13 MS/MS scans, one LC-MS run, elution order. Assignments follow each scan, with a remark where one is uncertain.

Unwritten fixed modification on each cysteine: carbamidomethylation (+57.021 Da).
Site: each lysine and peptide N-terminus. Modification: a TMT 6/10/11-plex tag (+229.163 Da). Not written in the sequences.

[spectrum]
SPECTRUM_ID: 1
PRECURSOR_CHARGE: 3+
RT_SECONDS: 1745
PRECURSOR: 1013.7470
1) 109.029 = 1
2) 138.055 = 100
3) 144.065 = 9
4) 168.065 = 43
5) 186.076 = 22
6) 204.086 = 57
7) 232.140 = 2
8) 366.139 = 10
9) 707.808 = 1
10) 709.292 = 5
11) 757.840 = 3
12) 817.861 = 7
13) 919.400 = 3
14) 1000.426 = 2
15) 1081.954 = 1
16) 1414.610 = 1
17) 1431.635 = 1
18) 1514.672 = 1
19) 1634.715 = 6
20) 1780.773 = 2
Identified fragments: 232.14 y2, 709.29 y6, 138.06 oxonium HexNAc fragment, 144.07 oxonium HexNAc fragment, 168.07 oxonium HexNAc-2H2O, 186.08 oxonium HexNAc-H2O, 204.09 oxonium HexNAc, 366.14 oxonium HexHexNAc, 817.86 Y1^2, 919.40 Y2^2, 1000.43 Y3^2, 1431.64 Y0, 1634.72 Y1, 1780.77 Y1+Fuc
Likeliest peptide: N(HexNAc4Hex4Fuc1)YTDCTSEGR at M+1, 90%
Taxon: Mus musculus

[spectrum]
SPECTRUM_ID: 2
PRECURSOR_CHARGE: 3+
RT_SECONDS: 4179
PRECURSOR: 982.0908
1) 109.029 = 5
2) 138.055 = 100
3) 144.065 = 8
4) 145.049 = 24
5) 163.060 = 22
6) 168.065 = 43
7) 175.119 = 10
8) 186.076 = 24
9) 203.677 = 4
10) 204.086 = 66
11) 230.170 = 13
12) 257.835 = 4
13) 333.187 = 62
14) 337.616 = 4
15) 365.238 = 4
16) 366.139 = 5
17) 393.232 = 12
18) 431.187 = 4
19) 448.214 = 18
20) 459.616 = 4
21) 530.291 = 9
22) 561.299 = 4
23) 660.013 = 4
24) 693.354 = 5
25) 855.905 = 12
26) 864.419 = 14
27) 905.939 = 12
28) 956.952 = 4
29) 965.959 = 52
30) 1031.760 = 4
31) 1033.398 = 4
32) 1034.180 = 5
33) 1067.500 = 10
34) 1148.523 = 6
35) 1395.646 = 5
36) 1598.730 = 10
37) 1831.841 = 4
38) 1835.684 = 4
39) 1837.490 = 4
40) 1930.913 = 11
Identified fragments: 175.12 y1, 333.19 y3, 448.21 y4, 561.30 y5, 393.23 b1, 530.29 b2, 693.35 b3, 1395.65 b9, 431.19 y4-NH3, 365.24 a1, 138.06 oxonium HexNAc fragment, 144.07 oxonium HexNAc fragment, 168.07 oxonium HexNAc-2H2O, 186.08 oxonium HexNAc-H2O, 204.09 oxonium HexNAc, 366.14 oxonium HexHexNAc, 864.42 Y0^2, 965.96 Y1^2, 1067.50 Y2^2, 1148.52 Y3^2, 1930.91 Y1, 230.17 tag ion
Likeliest peptide: YHYN(HexNAc2Hex5)CSLLDGTR, 90%
Taxon: Mus musculus

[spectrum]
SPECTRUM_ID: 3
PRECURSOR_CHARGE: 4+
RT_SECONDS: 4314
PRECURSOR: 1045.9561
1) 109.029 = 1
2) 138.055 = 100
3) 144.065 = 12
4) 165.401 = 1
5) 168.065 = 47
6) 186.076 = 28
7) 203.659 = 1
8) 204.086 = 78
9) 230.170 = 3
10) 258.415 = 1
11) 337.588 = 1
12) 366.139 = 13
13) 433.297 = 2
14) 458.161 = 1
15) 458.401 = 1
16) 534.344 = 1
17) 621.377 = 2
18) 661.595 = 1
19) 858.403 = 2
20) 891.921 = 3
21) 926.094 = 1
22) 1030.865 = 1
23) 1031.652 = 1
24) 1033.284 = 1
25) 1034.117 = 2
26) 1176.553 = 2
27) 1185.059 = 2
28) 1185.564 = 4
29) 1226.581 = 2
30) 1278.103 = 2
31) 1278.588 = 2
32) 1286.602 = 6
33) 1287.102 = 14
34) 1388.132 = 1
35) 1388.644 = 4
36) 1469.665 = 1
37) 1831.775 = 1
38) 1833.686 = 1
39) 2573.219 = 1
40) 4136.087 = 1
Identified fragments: 433.30 y2, 534.34 y3, 621.38 y4, 138.06 oxonium HexNAc fragment, 144.07 oxonium HexNAc fragment, 168.07 oxonium HexNAc-2H2O, 186.08 oxonium HexNAc-H2O, 204.09 oxonium HexNAc, 366.14 oxonium HexHexNAc, 1185.06 Y0^2, 1286.60 Y1^2, 1388.13 Y2^2, 230.17 tag ion, 1185.56 Y0^2+i, 1287.10 Y1^2+i
Likeliest peptide: CIGRDECWCPANSTGK, glycosylated (about 1810 Da of glycan, composition uncertain), taking the precursor as the M+2 isotope peak, 90%

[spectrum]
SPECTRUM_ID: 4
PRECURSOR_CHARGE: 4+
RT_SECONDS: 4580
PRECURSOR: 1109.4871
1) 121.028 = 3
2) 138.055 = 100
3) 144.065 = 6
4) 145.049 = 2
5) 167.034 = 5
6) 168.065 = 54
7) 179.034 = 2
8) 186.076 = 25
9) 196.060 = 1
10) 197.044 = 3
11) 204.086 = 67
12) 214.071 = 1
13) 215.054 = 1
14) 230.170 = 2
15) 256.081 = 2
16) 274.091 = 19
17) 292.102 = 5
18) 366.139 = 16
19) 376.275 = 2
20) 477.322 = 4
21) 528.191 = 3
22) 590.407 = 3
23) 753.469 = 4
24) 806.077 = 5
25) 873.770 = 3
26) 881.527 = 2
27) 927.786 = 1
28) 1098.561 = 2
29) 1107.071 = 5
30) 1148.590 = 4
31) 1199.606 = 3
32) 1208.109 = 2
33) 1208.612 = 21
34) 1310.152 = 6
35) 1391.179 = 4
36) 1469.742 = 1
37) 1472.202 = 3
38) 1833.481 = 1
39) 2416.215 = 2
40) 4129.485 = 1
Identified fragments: 376.28 y1, 477.32 y2, 590.41 y3, 753.47 y4, 881.53 y5, 1469.74 y9, 138.06 oxonium HexNAc fragment, 144.07 oxonium HexNAc fragment, 168.07 oxonium HexNAc-2H2O, 186.08 oxonium HexNAc-H2O, 204.09 oxonium HexNAc, 274.09 oxonium NeuAc-H2O, 292.10 oxonium NeuAc, 366.14 oxonium HexHexNAc, 528.19 oxonium Hex2HexNAc, 806.08 Y1^3, 873.77 Y2^3, 927.79 Y3^3, 1107.07 Y0^2, 1208.61 Y1^2, 1310.15 Y2^2, 1391.18 Y3^2, 1472.20 Y4^2, 2416.22 Y1, 230.17 tag ion
Likeliest peptide: GN(HexNAc4Hex6Fuc1NeuAc1)ITEYQCHQYITK, 90%
Taxon: Mus musculus

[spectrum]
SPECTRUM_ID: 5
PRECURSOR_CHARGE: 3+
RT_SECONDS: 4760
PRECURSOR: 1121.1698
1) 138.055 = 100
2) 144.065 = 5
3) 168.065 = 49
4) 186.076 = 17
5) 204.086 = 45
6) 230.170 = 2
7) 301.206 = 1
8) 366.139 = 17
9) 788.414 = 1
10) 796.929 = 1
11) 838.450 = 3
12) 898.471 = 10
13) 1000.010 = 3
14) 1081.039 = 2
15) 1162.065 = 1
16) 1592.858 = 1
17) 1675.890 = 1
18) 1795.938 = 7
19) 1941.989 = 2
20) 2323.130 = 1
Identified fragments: none
Likeliest peptide: unassigned

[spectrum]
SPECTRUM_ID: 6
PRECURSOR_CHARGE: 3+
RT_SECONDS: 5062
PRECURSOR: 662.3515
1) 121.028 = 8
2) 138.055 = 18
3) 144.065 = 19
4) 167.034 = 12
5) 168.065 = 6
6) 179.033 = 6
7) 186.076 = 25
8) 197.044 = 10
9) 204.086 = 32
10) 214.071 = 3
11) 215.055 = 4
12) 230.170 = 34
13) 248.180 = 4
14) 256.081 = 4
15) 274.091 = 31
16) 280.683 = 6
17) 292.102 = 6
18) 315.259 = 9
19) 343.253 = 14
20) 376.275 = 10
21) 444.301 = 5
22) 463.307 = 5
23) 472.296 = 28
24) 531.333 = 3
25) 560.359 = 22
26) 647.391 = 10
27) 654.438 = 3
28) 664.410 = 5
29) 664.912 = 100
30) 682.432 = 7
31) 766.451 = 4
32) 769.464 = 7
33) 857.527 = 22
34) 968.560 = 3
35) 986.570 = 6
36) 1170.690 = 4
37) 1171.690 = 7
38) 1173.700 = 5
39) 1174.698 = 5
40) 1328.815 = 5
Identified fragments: 376.28 y1, 463.31 y2, 560.36 y3, 280.68 y3^2, 647.39 y4, 857.53 y6, 986.57 y7, 343.25 b1, 472.30 b2, 682.43 b4, 769.46 b5, 968.56 y7-H2O, 315.26 a1, 444.30 a2, 654.44 a4, 138.06 oxonium HexNAc fragment, 144.07 oxonium HexNAc fragment, 168.07 oxonium HexNAc-2H2O, 186.08 oxonium HexNAc-H2O, 204.09 oxonium HexNAc, 274.09 oxonium NeuAc-H2O, 292.10 oxonium NeuAc, 664.91 Y0^2, 766.45 Y1^2, 1328.82 Y0, 230.17 tag ion
Likeliest peptide: IEPLSPSK + O-linked sugar of composition HexNAc1Hex1NeuAc1 (+656.228 Da) (site open), 90%

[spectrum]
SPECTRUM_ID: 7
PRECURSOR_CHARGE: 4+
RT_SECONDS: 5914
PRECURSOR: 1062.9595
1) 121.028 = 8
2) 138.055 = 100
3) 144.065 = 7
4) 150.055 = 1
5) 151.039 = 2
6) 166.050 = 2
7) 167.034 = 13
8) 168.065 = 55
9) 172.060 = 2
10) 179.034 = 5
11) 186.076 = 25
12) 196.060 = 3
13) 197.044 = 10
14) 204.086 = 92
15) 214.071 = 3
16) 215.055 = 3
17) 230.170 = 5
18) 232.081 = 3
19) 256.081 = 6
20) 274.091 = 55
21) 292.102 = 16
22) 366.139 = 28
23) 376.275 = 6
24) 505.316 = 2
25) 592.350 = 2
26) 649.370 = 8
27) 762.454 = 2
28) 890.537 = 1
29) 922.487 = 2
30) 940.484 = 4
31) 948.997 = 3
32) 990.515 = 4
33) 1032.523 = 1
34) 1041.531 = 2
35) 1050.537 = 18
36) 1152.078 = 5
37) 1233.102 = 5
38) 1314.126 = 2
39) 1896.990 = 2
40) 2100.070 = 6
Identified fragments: 376.28 y1, 505.32 y2, 592.35 y3, 649.37 y4, 762.45 y5, 922.49 y6, 138.06 oxonium HexNAc fragment, 144.07 oxonium HexNAc fragment, 168.07 oxonium HexNAc-2H2O, 186.08 oxonium HexNAc-H2O, 204.09 oxonium HexNAc, 274.09 oxonium NeuAc-H2O, 292.10 oxonium NeuAc, 366.14 oxonium HexHexNAc, 949.00 Y0^2, 1050.54 Y1^2, 1152.08 Y2^2, 1233.10 Y3^2, 1314.13 Y4^2, 1896.99 Y0, 2100.07 Y1, 230.17 tag ion
Likeliest peptide: N(HexNAc4Hex5Fuc1NeuAc2)SSLCALCIGSEK at M+1, 90%
Taxon: Bos taurus

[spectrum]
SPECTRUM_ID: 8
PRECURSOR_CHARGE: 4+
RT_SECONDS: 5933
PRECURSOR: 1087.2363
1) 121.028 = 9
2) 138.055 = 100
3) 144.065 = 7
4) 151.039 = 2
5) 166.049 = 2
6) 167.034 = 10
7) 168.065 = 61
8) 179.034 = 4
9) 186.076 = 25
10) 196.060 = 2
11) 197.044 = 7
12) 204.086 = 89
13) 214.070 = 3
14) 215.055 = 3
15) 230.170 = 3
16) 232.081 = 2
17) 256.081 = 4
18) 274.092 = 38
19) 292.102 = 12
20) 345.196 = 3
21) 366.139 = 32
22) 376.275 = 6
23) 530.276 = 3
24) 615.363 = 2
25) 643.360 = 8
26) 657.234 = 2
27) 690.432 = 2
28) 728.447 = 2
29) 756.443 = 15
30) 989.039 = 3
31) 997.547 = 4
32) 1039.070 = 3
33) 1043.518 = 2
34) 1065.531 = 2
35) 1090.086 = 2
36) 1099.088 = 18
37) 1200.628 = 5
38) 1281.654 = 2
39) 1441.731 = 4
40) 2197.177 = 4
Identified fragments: 376.28 y1, 690.43 y4, 345.20 b1, 530.28 b3, 643.36 b4, 756.44 b5, 615.36 a4, 728.45 a5, 138.06 oxonium HexNAc fragment, 144.07 oxonium HexNAc fragment, 168.07 oxonium HexNAc-2H2O, 186.08 oxonium HexNAc-H2O, 204.09 oxonium HexNAc, 274.09 oxonium NeuAc-H2O, 292.10 oxonium NeuAc, 366.14 oxonium HexHexNAc, 657.23 oxonium HexHexNAcNeuAc, 997.55 Y0^2, 1099.09 Y1^2, 1200.63 Y2^2, 1281.65 Y3^2, 2197.18 Y1, 230.17 tag ion
Likeliest peptide: DGQLLPSSNYSNIK with an N-glycan of about 2352 Da, composition not settled, 90%

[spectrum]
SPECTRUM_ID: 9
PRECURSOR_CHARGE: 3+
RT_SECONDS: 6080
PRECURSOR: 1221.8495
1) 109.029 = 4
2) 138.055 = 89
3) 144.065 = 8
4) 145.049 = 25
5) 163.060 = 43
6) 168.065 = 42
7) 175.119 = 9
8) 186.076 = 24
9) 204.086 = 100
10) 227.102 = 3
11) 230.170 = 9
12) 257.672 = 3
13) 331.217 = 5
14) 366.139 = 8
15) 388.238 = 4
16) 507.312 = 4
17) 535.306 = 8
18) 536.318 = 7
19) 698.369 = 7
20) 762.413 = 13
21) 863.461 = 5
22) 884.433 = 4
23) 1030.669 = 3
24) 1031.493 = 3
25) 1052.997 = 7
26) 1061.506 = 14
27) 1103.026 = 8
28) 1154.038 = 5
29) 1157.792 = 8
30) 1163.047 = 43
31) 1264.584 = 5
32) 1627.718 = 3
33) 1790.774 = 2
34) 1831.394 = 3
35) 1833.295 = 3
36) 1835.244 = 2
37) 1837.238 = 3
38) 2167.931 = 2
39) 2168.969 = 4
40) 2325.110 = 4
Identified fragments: 175.12 y1, 536.32 y4, 762.41 y6, 863.46 y7, 331.22 b1, 388.24 b2, 535.31 b3, 698.37 b4, 884.43 b6, 507.31 a3, 138.06 oxonium HexNAc fragment, 144.07 oxonium HexNAc fragment, 168.07 oxonium HexNAc-2H2O, 186.08 oxonium HexNAc-H2O, 204.09 oxonium HexNAc, 366.14 oxonium HexHexNAc, 1061.51 Y0^2, 1163.05 Y1^2, 1264.58 Y2^2, 227.10 int PE, 230.17 tag ion
Likeliest peptide: TGFYGEN(HexNAc2Hex7)CTTPEFLTR at M+1, 90%
Taxon: Mus musculus

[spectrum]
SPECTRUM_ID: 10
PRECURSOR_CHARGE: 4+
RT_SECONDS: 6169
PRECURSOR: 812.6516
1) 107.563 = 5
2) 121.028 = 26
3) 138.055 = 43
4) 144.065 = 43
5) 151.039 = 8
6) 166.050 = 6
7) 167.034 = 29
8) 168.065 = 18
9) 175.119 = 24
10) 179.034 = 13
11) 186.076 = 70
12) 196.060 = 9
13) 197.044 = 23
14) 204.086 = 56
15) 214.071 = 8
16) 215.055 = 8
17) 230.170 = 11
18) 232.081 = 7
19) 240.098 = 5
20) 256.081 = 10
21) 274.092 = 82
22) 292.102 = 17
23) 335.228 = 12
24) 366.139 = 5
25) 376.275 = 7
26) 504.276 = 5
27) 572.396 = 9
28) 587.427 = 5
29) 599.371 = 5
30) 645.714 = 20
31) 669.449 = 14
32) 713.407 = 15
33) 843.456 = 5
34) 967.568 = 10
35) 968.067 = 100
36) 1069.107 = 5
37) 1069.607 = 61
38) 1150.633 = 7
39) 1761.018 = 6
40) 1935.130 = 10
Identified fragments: none
Likeliest peptide: no peptide assigned

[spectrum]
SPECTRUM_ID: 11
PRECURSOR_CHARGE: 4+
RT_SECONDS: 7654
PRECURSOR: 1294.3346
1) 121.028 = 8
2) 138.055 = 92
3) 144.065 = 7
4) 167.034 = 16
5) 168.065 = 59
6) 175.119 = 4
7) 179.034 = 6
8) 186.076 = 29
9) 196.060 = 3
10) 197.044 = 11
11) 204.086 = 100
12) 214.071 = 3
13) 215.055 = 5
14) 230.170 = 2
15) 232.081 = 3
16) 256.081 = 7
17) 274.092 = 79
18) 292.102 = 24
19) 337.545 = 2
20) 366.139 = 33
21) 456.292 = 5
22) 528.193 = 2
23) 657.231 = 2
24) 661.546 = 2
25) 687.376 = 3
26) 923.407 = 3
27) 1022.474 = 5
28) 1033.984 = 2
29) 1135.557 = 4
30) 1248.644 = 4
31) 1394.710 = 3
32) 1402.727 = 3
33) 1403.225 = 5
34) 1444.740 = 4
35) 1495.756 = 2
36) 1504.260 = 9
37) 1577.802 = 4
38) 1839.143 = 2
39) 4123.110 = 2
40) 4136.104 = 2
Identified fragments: 175.12 y1, 456.29 y4, 687.38 y7, 923.41 b7, 1022.47 b8, 1135.56 b9, 1248.64 b10, 1577.80 b13, 138.06 oxonium HexNAc fragment, 144.07 oxonium HexNAc fragment, 168.07 oxonium HexNAc-2H2O, 186.08 oxonium HexNAc-H2O, 204.09 oxonium HexNAc, 274.09 oxonium NeuAc-H2O, 292.10 oxonium NeuAc, 366.14 oxonium HexHexNAc, 528.19 oxonium Hex2HexNAc, 657.23 oxonium HexHexNAcNeuAc, 1402.73 Y0^2, 1504.26 Y1^2, 230.17 tag ion, 1403.23 Y0^2+i
Likeliest peptide: GCSSSTNVLLTLDNNVVNGSSPAIR with an N-glycan of about 2368 Da, composition not settled, taking the precursor as the M+2 isotope peak, 90%

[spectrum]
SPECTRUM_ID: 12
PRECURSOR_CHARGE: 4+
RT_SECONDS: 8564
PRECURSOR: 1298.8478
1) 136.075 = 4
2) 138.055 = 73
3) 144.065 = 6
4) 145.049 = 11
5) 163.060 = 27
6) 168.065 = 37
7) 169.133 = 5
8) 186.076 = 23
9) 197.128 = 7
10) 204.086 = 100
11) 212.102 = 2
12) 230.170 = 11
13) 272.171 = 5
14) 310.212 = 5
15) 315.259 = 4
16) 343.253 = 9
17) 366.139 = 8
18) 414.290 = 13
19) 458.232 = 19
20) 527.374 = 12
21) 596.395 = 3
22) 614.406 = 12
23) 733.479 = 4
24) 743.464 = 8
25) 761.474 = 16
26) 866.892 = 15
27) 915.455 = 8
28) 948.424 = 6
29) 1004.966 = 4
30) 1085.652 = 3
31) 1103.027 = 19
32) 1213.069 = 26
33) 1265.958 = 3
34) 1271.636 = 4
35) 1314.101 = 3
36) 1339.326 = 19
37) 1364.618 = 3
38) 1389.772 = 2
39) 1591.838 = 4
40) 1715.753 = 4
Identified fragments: 272.17 y2, 915.46 y7, 458.23 y7^2, 866.89 y15^2, 948.42 y16^2, 1004.97 y17^2, 1103.03 y19^2, 1213.07 y21^2, 1314.10 y23^2, 1364.62 y24^2, 343.25 b1, 414.29 b2, 527.37 b3, 614.41 b4, 761.47 b5, 1085.65 b8, 1715.75 y15-NH3, 596.40 b4-H2O, 743.46 b5-H2O, 315.26 a1, 733.48 a5, 138.06 oxonium HexNAc fragment, 144.07 oxonium HexNAc fragment, 168.07 oxonium HexNAc-2H2O, 186.08 oxonium HexNAc-H2O, 204.09 oxonium HexNAc, 366.14 oxonium HexHexNAc, 1271.64 Y0^3, 1339.33 Y1^3, 169.13 int PV-CO, 197.13 int PV, 212.10 int PN, 310.21 int PVL, 136.08 immonium Y, 230.17 tag ion
Likeliest peptide: LAISFPN(HexNAc2Hex6)LTSDGYPVLYPTGWSSSDNVNCRPR at M+1, 90%
Taxon: Mus musculus

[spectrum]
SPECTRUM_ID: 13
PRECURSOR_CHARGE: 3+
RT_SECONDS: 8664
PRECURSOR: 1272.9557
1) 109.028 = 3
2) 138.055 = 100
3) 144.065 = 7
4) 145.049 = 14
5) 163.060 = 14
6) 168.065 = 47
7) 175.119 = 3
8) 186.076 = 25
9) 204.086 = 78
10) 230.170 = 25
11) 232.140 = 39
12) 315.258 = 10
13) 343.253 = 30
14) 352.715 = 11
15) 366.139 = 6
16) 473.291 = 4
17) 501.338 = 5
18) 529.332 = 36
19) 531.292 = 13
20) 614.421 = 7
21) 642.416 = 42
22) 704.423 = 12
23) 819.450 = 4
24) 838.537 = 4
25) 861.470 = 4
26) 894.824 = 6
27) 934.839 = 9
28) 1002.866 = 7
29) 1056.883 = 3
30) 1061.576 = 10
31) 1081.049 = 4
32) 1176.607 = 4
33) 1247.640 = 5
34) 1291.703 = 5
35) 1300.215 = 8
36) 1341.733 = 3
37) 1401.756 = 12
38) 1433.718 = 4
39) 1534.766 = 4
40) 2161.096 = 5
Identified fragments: 175.12 y1, 232.14 y2, 704.42 y4, 352.72 y4^2, 819.45 y5, 1061.58 y7, 531.29 y7^2, 1176.61 y8, 1247.64 y9, 1433.72 y10, 1534.77 y11, 343.25 b1, 529.33 b2, 642.42 b3, 838.54 b5, 315.26 a1, 501.34 a2, 614.42 a3, 138.06 oxonium HexNAc fragment, 144.07 oxonium HexNAc fragment, 168.07 oxonium HexNAc-2H2O, 186.08 oxonium HexNAc-H2O, 204.09 oxonium HexNAc, 366.14 oxonium HexHexNAc, 934.84 Y1^3, 1300.22 Y0^2, 1401.76 Y1^2, 473.29 int DK, 230.17 tag ion
Likeliest peptide: LWLPVN(HexNAc2Hex5)LTWADLEDKDGR at M+1, 90%
Taxon: Mus musculus

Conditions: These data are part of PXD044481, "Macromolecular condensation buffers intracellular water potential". The sample originates from Mus musculus. Lysis in urea, Lys-C/trypsin digestion, TMT10plex labelling, pooled, basic pH reverse-phase fractionation into 18 fractions, nanoLC-MS/MS on Q Exactive Plus, data-dependent acquisition. Sample conditions: material: primary lung fibroblasts; tmt channels: control, hypoosmotic, hyperosmotic, low temperature, high temperature (duplicates) mixed in one run. Proteins were proteolysed with trypsin. Ions fragmented via HCD.